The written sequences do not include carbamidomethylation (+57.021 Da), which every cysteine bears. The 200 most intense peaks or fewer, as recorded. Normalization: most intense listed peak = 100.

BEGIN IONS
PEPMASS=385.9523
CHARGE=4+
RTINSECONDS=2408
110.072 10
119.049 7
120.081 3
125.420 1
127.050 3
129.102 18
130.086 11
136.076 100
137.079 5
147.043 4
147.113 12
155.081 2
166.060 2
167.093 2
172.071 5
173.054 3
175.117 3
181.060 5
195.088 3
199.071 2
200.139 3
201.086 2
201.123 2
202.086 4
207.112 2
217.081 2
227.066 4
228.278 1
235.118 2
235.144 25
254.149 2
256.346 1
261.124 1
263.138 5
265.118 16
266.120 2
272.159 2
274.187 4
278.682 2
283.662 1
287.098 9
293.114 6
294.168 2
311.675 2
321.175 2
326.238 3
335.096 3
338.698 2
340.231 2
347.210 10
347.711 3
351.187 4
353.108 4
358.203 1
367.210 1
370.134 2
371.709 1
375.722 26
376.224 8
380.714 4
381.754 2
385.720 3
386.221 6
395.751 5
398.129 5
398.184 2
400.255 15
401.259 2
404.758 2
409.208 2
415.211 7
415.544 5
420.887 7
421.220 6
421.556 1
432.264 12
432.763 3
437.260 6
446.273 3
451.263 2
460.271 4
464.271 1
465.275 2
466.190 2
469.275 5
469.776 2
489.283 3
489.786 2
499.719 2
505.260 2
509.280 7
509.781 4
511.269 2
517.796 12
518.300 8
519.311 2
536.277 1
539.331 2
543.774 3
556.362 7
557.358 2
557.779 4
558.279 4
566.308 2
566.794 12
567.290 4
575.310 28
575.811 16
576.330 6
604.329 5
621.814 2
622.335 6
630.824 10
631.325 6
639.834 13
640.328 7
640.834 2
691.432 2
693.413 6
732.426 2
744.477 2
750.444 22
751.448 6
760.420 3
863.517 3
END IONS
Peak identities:
110.072 → Imm-H
129.102 → y1-H2O
130.086 → y1-NH3
136.076 → Imm-Y
137.079 → Imm-Y isotope
147.113 → y1
155.081 → int(PG)
167.093 → int(GH-CO)
172.071 → int(GN)
173.054 → int(DG)
195.088 → int(GH)
235.144 → a2
254.149 → int(PGV)
263.138 → b2
265.118 → int(YE-CO)
266.120 → int(YE-CO) isotope
278.682 → y5^2
287.098 → int(DGN)
293.114 → int(YE)
294.168 → int(HR)
338.698 → y6-NH3^2
347.210 → y6^2
347.711 → y6^2 isotope
351.187 → int(GHR)
367.210 → y7-NH3^2
375.722 → y7^2
376.224 → y7^2 isotope
400.255 → y4
401.259 → y4 isotope
432.264 → y8^2
432.763 → y8^2 isotope
464.271 → int(IGHR)
489.283 → y9^2
489.786 → y9^2 isotope
509.280 → y10-NH3^2
509.781 → y10-NH3^2 isotope
517.796 → y10^2
518.300 → y10^2 isotope
539.331 → y5-NH3
556.362 → y5
566.308 → y11-H2O^2
566.794 → y11-NH3^2
567.290 → y11-NH3^2 isotope
575.310 → y11^2
575.811 → y11^2 isotope
630.824 → y12-H2O^2
631.325 → y12-H2O^2 isotope
639.834 → y12^2
693.413 → y6
750.444 → y7
751.448 → y7 isotope
863.517 → y8
Proposed sequence: VYEDGNIGHRPGVK 0.99
Formula: C67H105N21O21
Monoisotopic mass: 1539.7794 Da
Precursor mass error: +0.5 ppm
Explained intensity: 70%
Cleavages seen: 10 of 13
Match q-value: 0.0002
Observed mass: 1539.780 Da
Order not fixed by the main ion series: V1-Y2, P11-V13

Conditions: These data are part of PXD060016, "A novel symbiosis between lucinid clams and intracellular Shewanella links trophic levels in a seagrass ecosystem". Conditions of this sample: organism: Loripes orbiculatus with symbionts (Candidatus Thiodiazotropha taylori, Shewanella sp.); material: gill tissue; setting: intertidal seagrass sediment. Enzyme: trypsin. These are HCD spectra acquired on Q Exactive HF.